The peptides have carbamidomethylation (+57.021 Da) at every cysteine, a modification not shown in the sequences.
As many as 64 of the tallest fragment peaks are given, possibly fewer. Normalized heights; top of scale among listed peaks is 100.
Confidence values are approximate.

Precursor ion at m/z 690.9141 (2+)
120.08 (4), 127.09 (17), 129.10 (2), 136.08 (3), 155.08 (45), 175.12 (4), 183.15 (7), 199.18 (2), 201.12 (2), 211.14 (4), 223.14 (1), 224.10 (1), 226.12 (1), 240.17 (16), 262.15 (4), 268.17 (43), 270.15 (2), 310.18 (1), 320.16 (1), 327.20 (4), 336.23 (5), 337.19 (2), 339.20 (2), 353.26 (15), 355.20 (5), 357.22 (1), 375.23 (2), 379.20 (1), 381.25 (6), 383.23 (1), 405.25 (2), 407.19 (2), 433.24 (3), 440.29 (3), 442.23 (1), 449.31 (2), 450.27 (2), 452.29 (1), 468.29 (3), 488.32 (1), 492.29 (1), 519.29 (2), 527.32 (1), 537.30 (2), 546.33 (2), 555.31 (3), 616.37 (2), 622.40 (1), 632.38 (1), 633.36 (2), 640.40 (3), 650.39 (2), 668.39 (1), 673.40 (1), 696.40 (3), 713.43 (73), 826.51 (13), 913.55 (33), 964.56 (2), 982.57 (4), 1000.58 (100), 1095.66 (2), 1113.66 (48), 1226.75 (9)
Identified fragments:
175.12: y(1) +R
262.15: y(2) +S
375.23: y(3) +L
488.32: y(4) +L
616.37: y(5) +Q
713.43: y(6) +P
357.22: y(6)²⁺
826.51: y(7) +L
913.55: y(8) +S
1000.58: y(9) +S
1113.66: y(10) +I
1226.75: y(11) +I
155.08: b(2) +GP
268.17: b(3) +I
381.25: b(4) +I
468.29: b(5) +S
555.31: b(6) +S
668.39: b(7) +L
696.40: y(6)-NH3
405.25: y(7)-NH3²⁺
982.57: y(9)-H2O
1095.66: y(10)-H2O
450.27: b(5)-H2O
537.30: b(6)-H2O
650.39: b(7)-H2O
127.09: a(2)
240.17: a(3)
353.26: a(4)
440.29: a(5)
527.32: a(6)
640.40: a(7)
183.15: int(PI-CO)
201.12: int(IS)
211.14: int(PI)
226.12: int(PQ)
339.20: int(LPQ)
452.29: int(LPQL)
Proposed peptide: GPIISSLPQLLSR, 99%
PTMs: none | Elemental formula: C62H109N17O18 | Calculated mass: 1379.8136 Da | Error: -0.0 ppm | Matched intensity: 90% | Bonds covered: 11 of 12 | Source protein: Cleavage and polyadenylation specificity factor subunit 5 (NUDT21, O43809) | Protein positions: 209-221 | Species: Homo sapiens | Termini: one end was not made by the enzyme

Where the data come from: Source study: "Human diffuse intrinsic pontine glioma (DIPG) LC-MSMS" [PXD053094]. Species: Homo sapiens. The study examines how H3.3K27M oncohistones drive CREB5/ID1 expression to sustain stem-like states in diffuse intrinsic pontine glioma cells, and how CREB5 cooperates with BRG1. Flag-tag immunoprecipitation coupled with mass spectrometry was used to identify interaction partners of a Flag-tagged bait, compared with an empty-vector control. Recorded for this sample: material: anti-Flag immunoprecipitate from whole-cell lysate; extract: Flag affinity pull-down, SDS-PAGE gel bands. The proteins were cleaved with trypsin. Mass spectrometer Q Exactive HF, fragmentation HCD.